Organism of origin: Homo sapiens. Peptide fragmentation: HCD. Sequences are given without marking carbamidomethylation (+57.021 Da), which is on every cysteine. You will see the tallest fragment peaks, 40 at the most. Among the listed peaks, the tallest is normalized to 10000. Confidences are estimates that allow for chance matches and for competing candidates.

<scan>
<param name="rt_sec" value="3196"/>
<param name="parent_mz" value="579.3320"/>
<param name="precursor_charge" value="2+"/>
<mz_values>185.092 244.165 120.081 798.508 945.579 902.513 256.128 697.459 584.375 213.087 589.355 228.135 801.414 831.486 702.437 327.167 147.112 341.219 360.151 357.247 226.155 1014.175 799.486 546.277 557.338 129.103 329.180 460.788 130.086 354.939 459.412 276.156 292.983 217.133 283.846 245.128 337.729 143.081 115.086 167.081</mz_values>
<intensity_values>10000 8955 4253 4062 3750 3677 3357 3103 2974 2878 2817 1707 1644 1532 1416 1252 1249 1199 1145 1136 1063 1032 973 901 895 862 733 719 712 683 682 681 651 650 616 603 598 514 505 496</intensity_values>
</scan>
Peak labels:
ion	m/z
y_1	147.112
y_2	244.165
y_3	357.247
y_5	584.375
y_6	697.459
y_7	798.508
y_8	945.579
b_2	213.087
b_3	360.151
b_7	801.414
y_1-H2O	129.103
y_1-NH3	130.086
y_2-H2O	226.155
a_2	185.092
internal PF-CO	217.133
internal LN	228.135
internal PF	245.128
internal TLN	329.180
internal LNL	341.219
immonium F	120.081
Top hit: DPFTLNLLPK
Match probability: 99%
Runners-up: none
PTMs: none
Formula: C55H88N12O15
Calculated monoisotopic mass: 1156.6492 Da
Precursor error: +0.2 ppm
Intensity explained: 69%
Bond coverage: 7 of 9
Protein: Pregnancy-specific beta-1-glycoprotein 8 (PSG8, Q9UQ74)
Neutral mass: 1156.649 Da
Residues whose order the peaks leave open: D1-P2, N6-L7